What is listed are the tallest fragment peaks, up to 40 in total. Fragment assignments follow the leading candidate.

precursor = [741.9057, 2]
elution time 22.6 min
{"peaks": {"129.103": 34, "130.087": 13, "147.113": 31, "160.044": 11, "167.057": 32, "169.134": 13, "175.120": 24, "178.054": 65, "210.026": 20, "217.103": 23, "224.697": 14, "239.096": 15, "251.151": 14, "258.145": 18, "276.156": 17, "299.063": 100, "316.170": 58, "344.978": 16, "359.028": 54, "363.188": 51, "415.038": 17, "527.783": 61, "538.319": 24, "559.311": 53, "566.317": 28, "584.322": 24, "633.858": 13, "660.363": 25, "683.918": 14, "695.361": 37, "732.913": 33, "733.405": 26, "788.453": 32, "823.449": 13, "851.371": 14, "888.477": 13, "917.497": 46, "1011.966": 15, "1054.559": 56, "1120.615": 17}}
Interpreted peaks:
y1-18: 129.103
y1-17: 130.087
y1: 147.113
b2: 217.103
internal-LH: 251.151
y2-18: 258.145
y2: 276.156
b3: 316.170
y3: 363.188
y9^2: 527.783
a5: 538.319
y5: 559.311
b5: 566.317
y10^2: 584.322
y11^2: 633.858
y6: 660.363
b6: 695.361
y7: 788.453
b7: 823.449
y8: 917.497
y9: 1054.559
b10: 1120.615
Peptide call: LCVLHEKTPVSEK
ID confidence: high
Other possibilities: none
Elemental formula: C65H111N17O20S
Theoretical neutral mass: 1481.7912 Da
Explained intensity: 58%
Bonds covered: 10 of 12
Residues whose order the peaks leave open: L1-C2, P9-V10

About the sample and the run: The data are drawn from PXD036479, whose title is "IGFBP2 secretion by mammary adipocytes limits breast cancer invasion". Taxonomy: Homo sapiens. Recorded for this sample: material: conditioned medium; extract: GFP-trap immunoprecipitation after DTBP cross-linking. The protease used was trypsin. The instrument was Q Exactive HF, and the fragmentation method was HCD.